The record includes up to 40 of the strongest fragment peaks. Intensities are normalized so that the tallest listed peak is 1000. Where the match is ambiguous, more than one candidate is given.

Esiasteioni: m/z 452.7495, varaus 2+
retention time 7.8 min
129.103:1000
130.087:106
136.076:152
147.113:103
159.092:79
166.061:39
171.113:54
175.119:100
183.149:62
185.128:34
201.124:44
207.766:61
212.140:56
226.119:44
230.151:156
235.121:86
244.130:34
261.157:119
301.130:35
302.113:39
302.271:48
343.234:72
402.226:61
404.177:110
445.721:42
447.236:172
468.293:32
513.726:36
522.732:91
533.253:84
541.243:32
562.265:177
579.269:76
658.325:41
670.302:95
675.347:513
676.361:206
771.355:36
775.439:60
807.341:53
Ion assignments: [(147.113, "y1"), (261.157, "y2"), (447.236, "y3"), (562.265, "y4"), (675.347, "y5"), (402.226, "y6^2"), (230.151, "b2"), (343.234, "b3"), (129.103, "y1-18"), (130.087, "y1-17"), (244.130, "y2-17"), (658.325, "y5-17"), (212.140, "b2-18"), (159.092, "immonium W")]
Possible identities: {"TKIDWNK": "secure"}
Calculated mass: 903.4814 Da
Explained intensity: 61%
Cleavages seen: 6 of 6
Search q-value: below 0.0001
Stretches of unproven order: none

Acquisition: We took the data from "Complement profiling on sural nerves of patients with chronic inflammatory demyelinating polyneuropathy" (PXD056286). The biological material was derived from Homo sapiens. Sample details: material: sural nerve. Protein cleavage by trypsin. The mass spectrometer used was Q Exactive HF, with HCD as the fragmentation method.